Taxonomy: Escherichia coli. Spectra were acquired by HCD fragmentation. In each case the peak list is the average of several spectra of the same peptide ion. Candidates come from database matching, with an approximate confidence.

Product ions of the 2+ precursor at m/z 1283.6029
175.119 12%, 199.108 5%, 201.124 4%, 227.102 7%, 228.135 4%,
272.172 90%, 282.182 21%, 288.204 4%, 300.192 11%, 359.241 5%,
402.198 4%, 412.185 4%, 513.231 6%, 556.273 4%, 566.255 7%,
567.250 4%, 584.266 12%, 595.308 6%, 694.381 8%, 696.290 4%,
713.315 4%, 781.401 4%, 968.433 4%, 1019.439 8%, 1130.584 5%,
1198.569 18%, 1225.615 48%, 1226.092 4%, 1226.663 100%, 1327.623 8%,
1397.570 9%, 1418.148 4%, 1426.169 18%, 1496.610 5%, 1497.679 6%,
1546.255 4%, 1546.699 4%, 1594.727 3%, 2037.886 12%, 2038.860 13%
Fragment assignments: {"b2 +LS": 201.124, "b3 +V": 300.192, "y8-NH3": 968.433, "y12-NH3": 1496.610, "y13-H2O": 1594.727, "y17-H2O": 2038.860, "b3-H2O": 282.182}
Putative peptide: LSVLPDDTLVC[Carbamidomethyl]C[Carbamidomethyl]AHEYTLSNMK
Estimated confidence: 60%